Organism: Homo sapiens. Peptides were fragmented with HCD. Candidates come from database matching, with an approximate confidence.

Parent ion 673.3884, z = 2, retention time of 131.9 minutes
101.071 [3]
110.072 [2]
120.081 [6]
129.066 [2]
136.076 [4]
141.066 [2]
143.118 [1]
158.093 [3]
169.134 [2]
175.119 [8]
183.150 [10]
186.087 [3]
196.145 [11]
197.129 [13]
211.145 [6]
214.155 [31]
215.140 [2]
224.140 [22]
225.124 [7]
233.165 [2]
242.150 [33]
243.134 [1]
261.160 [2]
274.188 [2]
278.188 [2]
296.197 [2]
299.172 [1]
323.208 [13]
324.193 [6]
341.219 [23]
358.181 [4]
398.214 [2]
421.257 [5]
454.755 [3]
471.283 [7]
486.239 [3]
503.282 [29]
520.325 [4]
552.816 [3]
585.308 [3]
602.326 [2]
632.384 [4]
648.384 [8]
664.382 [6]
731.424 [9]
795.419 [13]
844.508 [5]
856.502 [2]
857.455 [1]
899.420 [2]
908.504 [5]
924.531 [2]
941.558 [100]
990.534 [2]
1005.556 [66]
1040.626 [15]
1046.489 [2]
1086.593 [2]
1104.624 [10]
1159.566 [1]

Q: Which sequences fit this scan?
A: QLVPLM[+15.9949]QVFVR [99%]

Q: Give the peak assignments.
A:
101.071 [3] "a1"
110.072 [2] "unknown"
120.081 [6] "imm(F)"
129.066 [2] "unknown"
136.076 [4] "unknown"
141.066 [2] "unknown"
143.118 [1] "unknown"
158.093 [3] "y1-NH3"
169.134 [2] "internal-VP-CO"
175.119 [8] "y1"
183.150 [10] "internal-PL-CO"
186.087 [3] "unknown"
196.145 [11] "unknown"
197.129 [13] "internal-VP"
211.145 [6] "internal-PL"
214.155 [31] "a2"
215.140 [2] "unknown"
224.140 [22] "b2-H2O"
225.124 [7] "b2-NH3"
233.165 [2] "unknown"
242.150 [33] "b2"
243.134 [1] "unknown"
261.160 [2] "unknown"
274.188 [2] "y2"
278.188 [2] "unknown"
296.197 [2] "unknown"
299.172 [1] "unknown"
323.208 [13] "b3-H2O"
324.193 [6] "b3-NH3"
341.219 [23] "b3"
358.181 [4] "internal-PLM[+15.9949]"
398.214 [2] "y6++"
421.257 [5] "y3"
454.755 [3] "y7++"
471.283 [7] "y8-CH4SO++"
486.239 [3] "internal-PLM[+15.9949]Q"
503.282 [29] "y8++"
520.325 [4] "y4"
552.816 [3] "y9++"
585.308 [3] "internal-PLM[+15.9949]QV"
602.326 [2] "unknown"
632.384 [4] "unknown"
648.384 [8] "y5"
664.382 [6] "prec-H2O++"
731.424 [9] "y6-CH4SO"
795.419 [13] "y6"
844.508 [5] "y7-CH4SO"
856.502 [2] "unknown"
857.455 [1] "unknown"
899.420 [2] "unknown"
908.504 [5] "y7"
924.531 [2] "unknown"
941.558 [100] "y8-CH4SO"
990.534 [2] "unknown"
1005.556 [66] "y8"
1040.626 [15] "y9-CH4SO"
1046.489 [2] "unknown"
1086.593 [2] "unknown"
1104.624 [10] "y9"
1159.566 [1] "unknown"

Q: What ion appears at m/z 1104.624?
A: m/z 1104.624 is identified as y9, representing the last 9 residues (VPLMQVFVR), charge 1+.

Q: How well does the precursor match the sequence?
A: theoretical_mz=673.3867; error=+2.6 ppm.